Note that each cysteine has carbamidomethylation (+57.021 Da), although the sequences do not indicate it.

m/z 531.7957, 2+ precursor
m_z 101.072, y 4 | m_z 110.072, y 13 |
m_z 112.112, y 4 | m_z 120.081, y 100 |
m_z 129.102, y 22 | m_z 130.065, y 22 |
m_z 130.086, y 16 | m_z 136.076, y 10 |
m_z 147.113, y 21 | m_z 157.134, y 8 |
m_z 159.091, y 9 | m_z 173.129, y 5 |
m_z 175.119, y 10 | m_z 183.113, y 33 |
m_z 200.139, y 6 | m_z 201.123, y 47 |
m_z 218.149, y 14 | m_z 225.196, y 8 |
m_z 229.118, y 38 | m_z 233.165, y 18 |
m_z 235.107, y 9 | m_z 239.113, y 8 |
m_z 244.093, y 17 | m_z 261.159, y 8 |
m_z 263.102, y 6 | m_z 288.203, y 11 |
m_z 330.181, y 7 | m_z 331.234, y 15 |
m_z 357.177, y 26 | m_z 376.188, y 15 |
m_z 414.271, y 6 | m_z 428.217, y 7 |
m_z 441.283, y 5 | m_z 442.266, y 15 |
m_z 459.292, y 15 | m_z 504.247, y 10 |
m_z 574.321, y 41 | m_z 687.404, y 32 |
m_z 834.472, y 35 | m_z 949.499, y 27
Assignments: 147.113: y1, 218.149: y2, 331.234: y3, 459.292: y4, 574.321: y5, 687.404: y6, 834.472: y7, 949.499: y8, 229.118: b2, 376.188: b3, 129.102: y1-H2O, 130.086: y1-NH3, 200.139: y2-H2O, 441.283: y4-H2O, 442.266: y4-NH3, 201.123: a2, 233.165: FL-CO internal, 235.107: DF-CO internal, 244.093: DQ internal, 261.159: FL internal, 263.102: DF internal, 357.177: LDQ internal, 428.217: DQLA internal, 504.247: FLDQ internal, 101.072: Q immonium, 120.081: F immonium
Top candidate: LDFLDQLAK
Reliability: 99%
Modified residues: none; Elemental formula: C49H79N11O15; Calculated monoisotopic mass: 1061.5757 Da; Share of listed intensity explained: 79%; Backbone bonds with an ion: 8 of 8; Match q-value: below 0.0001; Protein's organism: Homo sapiens; Neutral mass: 1061.577 Da; Order not fixed by the main ion series: none

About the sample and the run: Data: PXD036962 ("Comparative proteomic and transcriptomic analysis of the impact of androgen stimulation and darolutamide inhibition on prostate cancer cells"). Taxon: Homo sapiens. Androgen-sensitive VCaP prostate cancer cells were stimulated with the synthetic androgen R1881 and treated with the AR antagonist darolutamide, and profiled by label-free proteomics at two time points. The study compares protein responses with transcript responses to androgen stimulation and AR inhibition. Sample conditions: strain: VCaP; material: prostate cancer cell line. Protease: trypsin. The mass spectrometer used was Q Exactive Plus, with HCD as the fragmentation method.